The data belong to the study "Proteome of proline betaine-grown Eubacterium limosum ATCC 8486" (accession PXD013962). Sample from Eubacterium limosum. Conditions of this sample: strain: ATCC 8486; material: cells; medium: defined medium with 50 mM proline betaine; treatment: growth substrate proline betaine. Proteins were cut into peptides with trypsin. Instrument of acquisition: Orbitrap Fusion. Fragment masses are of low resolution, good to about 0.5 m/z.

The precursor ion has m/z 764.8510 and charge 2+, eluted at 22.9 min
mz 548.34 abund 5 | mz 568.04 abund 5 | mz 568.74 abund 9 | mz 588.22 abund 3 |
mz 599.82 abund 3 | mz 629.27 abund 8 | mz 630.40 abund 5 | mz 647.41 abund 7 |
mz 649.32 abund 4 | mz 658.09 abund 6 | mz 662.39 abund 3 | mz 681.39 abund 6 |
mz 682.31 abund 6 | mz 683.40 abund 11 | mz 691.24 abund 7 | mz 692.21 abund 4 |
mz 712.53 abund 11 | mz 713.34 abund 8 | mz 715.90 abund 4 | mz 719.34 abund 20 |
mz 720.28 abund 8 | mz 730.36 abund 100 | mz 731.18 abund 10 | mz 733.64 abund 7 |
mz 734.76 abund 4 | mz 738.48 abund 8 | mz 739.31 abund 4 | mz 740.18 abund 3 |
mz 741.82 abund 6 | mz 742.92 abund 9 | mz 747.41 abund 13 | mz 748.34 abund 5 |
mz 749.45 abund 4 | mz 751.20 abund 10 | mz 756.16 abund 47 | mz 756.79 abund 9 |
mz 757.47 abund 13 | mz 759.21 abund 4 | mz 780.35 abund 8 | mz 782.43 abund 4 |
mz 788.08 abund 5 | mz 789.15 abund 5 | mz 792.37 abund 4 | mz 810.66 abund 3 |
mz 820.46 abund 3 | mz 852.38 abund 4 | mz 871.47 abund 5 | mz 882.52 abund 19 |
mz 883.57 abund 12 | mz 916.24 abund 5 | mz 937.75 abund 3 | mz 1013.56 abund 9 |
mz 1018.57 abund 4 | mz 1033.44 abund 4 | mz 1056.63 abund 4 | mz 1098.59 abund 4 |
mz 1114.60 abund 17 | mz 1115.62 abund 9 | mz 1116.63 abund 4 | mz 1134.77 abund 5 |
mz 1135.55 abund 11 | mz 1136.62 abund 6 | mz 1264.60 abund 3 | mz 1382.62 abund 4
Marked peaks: 548.34: y5, 662.39: y6 +N, 719.34: y7 +G, 882.52: y8 +Y, 1013.56: y9 +M, 1114.60: y10 +T, 647.41: b6, 1382.62: b13, 629.27: b6-H2O, 792.37: b7-H2O, 1135.55: b11-NH3, 1264.60: b12-NH3, 782.43: a7, 756.16: p-H2O++, 720.28: y7 isotope, 883.57: y8 isotope, 1115.62: y10 isotope, 1136.62: b11-NH3 isotope
Proposed peptide: VDSITMYGNGNETK 0.99
Mods: none | Elemental formula: C63H101N17O25S | Theoretical neutral mass: 1527.6875 Da | Precursor error: -0.0 ppm | Share of listed intensity explained: 35% | Bonds covered: 7 of 13 | Observed mass: 1527.687 Da